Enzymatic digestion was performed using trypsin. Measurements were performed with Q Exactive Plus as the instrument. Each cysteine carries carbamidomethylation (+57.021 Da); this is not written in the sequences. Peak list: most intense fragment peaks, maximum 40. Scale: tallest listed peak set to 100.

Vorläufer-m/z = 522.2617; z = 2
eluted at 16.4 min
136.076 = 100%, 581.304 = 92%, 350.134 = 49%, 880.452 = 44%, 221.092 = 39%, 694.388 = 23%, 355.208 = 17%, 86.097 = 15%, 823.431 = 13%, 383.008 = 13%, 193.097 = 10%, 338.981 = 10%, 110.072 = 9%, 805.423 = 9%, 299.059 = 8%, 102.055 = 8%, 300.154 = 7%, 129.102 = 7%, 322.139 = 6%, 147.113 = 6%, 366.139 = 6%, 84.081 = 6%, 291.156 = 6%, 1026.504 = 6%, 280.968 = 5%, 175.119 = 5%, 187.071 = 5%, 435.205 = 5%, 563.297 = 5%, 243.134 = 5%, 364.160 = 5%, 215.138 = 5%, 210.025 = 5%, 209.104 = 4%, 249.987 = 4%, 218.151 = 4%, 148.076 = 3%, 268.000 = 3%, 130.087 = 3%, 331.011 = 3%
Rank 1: ELGYDRYK
How sure: 75%
Measured neutral mass: 1042.509 Da
Labelled peaks: 84.081 K-NH3 immonium; 86.097 L/I immonium; 102.055 a1; 129.102 y1-H2O; 130.087 y1-NH3; 136.076 Y immonium; 147.113 y1; 193.097 internal-GY-CO; 215.138 a2; 221.092 internal-GY; 243.134 b2; 291.156 y4 2+; 300.154 b3; 563.297 y4-H2O; 581.304 y4